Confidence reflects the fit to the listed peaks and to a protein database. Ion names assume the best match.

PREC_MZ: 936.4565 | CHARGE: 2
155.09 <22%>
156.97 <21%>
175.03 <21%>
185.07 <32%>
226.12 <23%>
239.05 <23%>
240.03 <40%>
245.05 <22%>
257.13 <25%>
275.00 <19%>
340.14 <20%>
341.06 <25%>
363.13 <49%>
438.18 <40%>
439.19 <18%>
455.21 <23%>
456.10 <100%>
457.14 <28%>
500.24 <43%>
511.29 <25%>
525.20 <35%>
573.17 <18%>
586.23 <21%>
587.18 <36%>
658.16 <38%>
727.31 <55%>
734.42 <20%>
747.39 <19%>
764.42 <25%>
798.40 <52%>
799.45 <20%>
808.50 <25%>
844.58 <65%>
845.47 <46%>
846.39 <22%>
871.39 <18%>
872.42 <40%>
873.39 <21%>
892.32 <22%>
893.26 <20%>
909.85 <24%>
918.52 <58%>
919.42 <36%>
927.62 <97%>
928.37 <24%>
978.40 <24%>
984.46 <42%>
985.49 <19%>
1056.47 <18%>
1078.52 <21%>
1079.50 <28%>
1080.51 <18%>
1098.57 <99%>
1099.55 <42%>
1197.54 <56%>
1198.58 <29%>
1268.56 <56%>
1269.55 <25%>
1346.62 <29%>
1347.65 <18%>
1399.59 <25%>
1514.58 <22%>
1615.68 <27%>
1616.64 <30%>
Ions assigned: 155.09 = y1; 226.12 = y2; 363.13 = y3; 500.24 = y4; 727.31 = y7; 798.40 = y8; 984.46 = y9; 1098.57 = y10; 1197.54 = y11; 1268.56 = y12; 1399.59 = y13; 1514.58 = y14; 1615.68 = y15; 808.50 = y15++; 872.42 = y16++; 257.13 = b2; 239.05 = b2-H2O; 240.03 = b2-NH3; 340.14 = b3-H2O; 341.06 = b3-NH3; 455.21 = b4-H2O; 456.10 = b4-NH3; 586.23 = b5-H2O; 587.18 = b5-NH3; 658.16 = b6-NH3; 871.39 = b8-NH3; 1056.47 = b9-H2O; 927.62 = precursor-H2O++; 928.37 = precursor-NH3++; 457.14 = b4-NH3 isotope; 799.45 = y8 isotope; 985.49 = y9 isotope; 1099.55 = y10 isotope; 1198.58 = y11 isotope; 1269.55 = y12 isotope; 1616.64 = y15 isotope
Best hit: QQTDMAVNWAGGLHHAK(+8.01) (confidence 0.99)
Modified residues: a heavy SILAC label on K17; Chemical formula: C74[13C]6H122N24[15N]2O24S; Monoisotopic mass: 1870.8988 Da; Cleavages seen: 14 of 16; Residues the ladder does not order: G11-L13

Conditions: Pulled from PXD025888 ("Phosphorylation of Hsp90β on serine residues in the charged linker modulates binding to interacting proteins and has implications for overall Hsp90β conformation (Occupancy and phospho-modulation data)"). The sample was prepared from Homo sapiens. Instrument for these spectra: Orbitrap Fusion. Low-resolution MS/MS; allow 0.5 m/z on fragment masses.